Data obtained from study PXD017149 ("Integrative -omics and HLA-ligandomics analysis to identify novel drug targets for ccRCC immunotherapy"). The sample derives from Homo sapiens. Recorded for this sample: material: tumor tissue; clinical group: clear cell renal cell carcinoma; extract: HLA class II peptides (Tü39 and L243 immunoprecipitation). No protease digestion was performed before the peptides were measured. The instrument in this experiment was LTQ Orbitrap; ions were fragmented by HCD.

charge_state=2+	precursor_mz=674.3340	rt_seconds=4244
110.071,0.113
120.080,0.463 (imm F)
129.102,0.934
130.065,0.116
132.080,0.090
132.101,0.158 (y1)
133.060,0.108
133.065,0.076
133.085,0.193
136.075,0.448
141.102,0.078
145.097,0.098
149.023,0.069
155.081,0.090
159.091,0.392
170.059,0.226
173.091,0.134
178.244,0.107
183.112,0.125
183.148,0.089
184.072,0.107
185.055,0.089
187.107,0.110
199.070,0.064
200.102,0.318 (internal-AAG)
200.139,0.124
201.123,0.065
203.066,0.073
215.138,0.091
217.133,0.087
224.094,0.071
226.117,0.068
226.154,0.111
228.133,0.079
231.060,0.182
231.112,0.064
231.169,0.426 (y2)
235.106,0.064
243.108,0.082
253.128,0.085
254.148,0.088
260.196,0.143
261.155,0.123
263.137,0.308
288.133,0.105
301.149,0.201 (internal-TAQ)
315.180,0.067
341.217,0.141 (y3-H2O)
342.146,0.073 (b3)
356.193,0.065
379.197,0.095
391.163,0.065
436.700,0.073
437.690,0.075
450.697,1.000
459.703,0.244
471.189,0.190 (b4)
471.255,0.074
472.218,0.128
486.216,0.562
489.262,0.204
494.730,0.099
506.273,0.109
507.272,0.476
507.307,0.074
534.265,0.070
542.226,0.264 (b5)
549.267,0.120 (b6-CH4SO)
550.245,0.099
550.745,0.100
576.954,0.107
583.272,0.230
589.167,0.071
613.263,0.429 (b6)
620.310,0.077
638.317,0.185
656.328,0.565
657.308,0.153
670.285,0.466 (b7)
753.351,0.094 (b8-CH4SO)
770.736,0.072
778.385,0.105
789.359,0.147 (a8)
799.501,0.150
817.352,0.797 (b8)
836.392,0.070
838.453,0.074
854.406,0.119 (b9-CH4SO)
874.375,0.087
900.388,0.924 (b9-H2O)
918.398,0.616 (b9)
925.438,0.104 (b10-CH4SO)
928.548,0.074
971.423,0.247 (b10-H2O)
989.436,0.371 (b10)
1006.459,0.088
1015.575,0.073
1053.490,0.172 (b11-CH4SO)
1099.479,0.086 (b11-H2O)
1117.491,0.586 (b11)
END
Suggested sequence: PPM[Oxidation]EAAGFTAQVI
Est. probability: 0.99
Also possible: nothing close
PTMs: oxidation on M3 | Chemical formula: C60H94N14O19S | Calculated mass: 1346.6540 Da | Error: -0.4 ppm | Matched intensity: 39% | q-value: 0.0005